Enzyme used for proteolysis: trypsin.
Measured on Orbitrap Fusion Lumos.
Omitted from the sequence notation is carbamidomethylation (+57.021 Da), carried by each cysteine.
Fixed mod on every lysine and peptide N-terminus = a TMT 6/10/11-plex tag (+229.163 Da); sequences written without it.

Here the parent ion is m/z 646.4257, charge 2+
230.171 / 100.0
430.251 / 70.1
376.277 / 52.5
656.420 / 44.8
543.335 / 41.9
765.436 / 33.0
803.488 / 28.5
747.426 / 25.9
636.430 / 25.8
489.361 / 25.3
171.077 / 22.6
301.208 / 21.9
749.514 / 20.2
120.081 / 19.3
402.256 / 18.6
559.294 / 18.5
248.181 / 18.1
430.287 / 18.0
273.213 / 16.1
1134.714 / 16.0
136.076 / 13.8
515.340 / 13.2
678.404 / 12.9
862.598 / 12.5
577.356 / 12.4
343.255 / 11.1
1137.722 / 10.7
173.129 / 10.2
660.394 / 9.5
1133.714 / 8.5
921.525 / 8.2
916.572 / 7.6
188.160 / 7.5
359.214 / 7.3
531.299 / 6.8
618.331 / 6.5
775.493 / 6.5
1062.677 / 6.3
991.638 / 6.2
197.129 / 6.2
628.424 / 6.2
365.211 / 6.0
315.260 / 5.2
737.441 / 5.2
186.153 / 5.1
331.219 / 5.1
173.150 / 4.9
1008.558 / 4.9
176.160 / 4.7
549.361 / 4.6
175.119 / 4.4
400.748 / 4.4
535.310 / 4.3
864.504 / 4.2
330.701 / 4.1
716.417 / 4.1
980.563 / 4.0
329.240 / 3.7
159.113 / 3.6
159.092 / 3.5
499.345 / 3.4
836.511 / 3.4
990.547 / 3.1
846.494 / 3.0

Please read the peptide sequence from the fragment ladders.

Since the precursor at m/z 646.4257 has charge 2+, its neutral mass is 1290.837 Da.

Stepping through the y ions from the C-terminus, beginning from water plus a proton (19.018):
y1 376.277: +357.259 = K(+229.16)
y2 489.361: +113.084 = L/I
y3 636.430: +147.069 = F
y4 749.514: +113.084 = L/I
y5 862.598: +113.084 = L/I
y6 991.638: +129.040 = E
Interval from the last y ion to the full peptide (MH+): 300.21 = A with the terminal +229.16

b ions: N-terminus first, starting mass one proton (1.007):
b1 301.208: +300.201 = A with the terminal +229.16
b2 430.251: +129.043 = E
b3 543.335: +113.084 = L/I
b4 656.420: +113.085 = L/I
b5 803.488: +147.068 = F
b6 916.572: +113.084 = L/I
Last b -> MH+ - H2O (whole peptide): 357.26 = K(+229.16)

With a calculated mass of 1290.832 Da, AEILFLK is the matched peptide. The mass differences alone cannot distinguish L from I.

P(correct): 0.99
Ions assigned:
m/z 120.081: immonium F
m/z 230.171: cleaved tag
m/z 273.213: a1
m/z 301.208: b1
m/z 376.277: y1
m/z 402.256: a2
m/z 430.251: b2
m/z 489.361: y2
m/z 515.340: a3
m/z 543.335: b3
m/z 628.424: a4
m/z 636.430: y3
m/z 656.420: b4
m/z 749.514: y4
m/z 775.493: a5
m/z 803.488: b5
m/z 862.598: y5
m/z 916.572: b6
m/z 991.638: y6